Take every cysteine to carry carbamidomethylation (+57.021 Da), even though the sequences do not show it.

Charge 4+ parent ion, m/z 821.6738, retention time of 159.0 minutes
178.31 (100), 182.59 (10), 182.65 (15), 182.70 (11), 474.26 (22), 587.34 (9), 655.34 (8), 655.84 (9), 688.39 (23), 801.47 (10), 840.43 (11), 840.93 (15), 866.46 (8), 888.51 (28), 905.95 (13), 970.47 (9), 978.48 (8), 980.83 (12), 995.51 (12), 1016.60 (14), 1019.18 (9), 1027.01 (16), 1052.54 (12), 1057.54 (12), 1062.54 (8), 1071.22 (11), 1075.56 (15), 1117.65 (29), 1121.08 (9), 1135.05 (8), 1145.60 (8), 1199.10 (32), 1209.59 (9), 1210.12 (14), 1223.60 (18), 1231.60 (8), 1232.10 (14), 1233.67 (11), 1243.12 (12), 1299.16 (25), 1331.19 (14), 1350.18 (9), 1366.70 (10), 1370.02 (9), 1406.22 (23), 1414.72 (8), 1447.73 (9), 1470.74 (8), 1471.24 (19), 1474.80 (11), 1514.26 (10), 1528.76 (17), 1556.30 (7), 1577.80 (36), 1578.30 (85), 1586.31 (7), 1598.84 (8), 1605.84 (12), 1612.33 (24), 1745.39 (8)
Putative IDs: {"VLDELTLSKTDLEMQIESLNEELAYMKK": "99%"}
Mods: none
Calculated monoisotopic mass: 3282.6615 Da
Precursor error: +1.4 ppm
Taxon: Homo sapiens
Order taken from the database: V1-L2, Q15-E17, S18-N20, E22-L23, Y25-K27
Peaks accounted for: {"c4+": 474.26, "c5+": 587.34, "z11++": 655.34, "z11++ iso1": 655.84, "c6+": 688.39, "c7+": 801.47, "z14++": 840.43, "z14++ iso1": 840.93, "z7+": 866.46, "c8+": 888.51, "z15++": 905.95, "z16++": 970.47, "y16++": 978.48, "z25+++": 980.83, "z8+": 995.51, "c9+": 1016.60, "z26+++": 1019.18, "z17++": 1027.01, "c10+": 1117.65, "z19++": 1135.05, "c20++": 1145.60, "z20++": 1199.10, "c21++": 1210.12, "z22++": 1299.16, "c23++": 1331.19, "c24++": 1366.70, "z24++": 1406.22, "z25++": 1470.74, "z25++ iso1": 1471.24, "c13+": 1474.80, "c27++": 1577.80, "c27++ iso1": 1578.30, "c14+": 1605.84}

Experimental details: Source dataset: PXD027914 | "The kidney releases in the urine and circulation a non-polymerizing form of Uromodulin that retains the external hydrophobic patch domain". The origin of the sample is Homo sapiens. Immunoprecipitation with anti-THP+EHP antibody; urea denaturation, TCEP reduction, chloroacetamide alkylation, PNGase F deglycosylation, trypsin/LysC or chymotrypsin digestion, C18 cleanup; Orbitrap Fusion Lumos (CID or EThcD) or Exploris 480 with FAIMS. The sample: method: Orbitrap Fusion Lumos, trypsin digest, EThcD. The protease here was trypsin. Which fragmentation method? EThcD.